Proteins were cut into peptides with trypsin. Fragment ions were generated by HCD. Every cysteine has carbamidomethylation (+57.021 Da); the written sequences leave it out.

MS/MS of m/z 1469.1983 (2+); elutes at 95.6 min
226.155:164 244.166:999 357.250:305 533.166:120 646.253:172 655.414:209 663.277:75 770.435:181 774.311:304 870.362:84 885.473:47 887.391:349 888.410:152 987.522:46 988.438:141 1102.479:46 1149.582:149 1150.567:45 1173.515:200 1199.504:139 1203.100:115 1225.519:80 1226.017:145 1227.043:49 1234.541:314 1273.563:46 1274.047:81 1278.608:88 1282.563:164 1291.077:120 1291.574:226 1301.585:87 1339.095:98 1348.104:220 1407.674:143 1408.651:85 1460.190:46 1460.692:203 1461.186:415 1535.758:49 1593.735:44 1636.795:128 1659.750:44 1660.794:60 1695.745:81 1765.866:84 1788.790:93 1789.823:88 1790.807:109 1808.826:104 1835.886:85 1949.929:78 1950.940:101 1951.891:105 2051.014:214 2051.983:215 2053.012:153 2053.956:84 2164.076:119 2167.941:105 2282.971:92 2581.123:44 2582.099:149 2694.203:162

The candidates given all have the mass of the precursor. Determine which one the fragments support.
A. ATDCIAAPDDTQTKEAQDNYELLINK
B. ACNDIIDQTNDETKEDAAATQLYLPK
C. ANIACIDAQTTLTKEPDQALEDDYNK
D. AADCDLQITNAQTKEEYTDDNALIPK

It is D, AADCDLQITNAQTKEEYTDDNALIPK.

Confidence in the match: very strong
Annotated peaks:
- 226.155: y2-H2O+
- 244.166: y2+
- 357.250: y3+
- 533.166: b5+
- 646.253: b6+
- 655.414: y6+
- 770.435: y7+
- 774.311: b7+
- 870.362: b8-NH3+
- 885.473: y8+
- 887.391: b8+
- 988.438: b9+
- 1102.479: b10+
- 1149.582: y10+
- 1173.515: b11+
- 1203.100: y21++
- 1225.519: b22-H2O++
- 1226.017: b22-NH3++
- 1234.541: b22++
- 1278.608: y11+
- 1282.563: b23-NH3++
- 1291.077: b23++
- 1291.574: b23++ iso1
- 1301.585: b12+
- 1339.095: b24-NH3++
- 1407.674: y12+
- 1460.190: prec-H2O++
- 1460.692: prec-NH3++
- 1461.186: prec-NH3++ iso1
- 1535.758: y13+
- 1636.795: y14+
- 1659.750: b15+
- 1788.790: b16+
- 1835.886: y16+
- 1949.929: y17+
- 1950.940: y17+ iso1
- 1951.891: b17+
- 2051.014: y18+
- 2164.076: y19+
- 2167.941: b19+
- 2282.971: b20+
- 2581.123: b23+
- 2694.203: b24+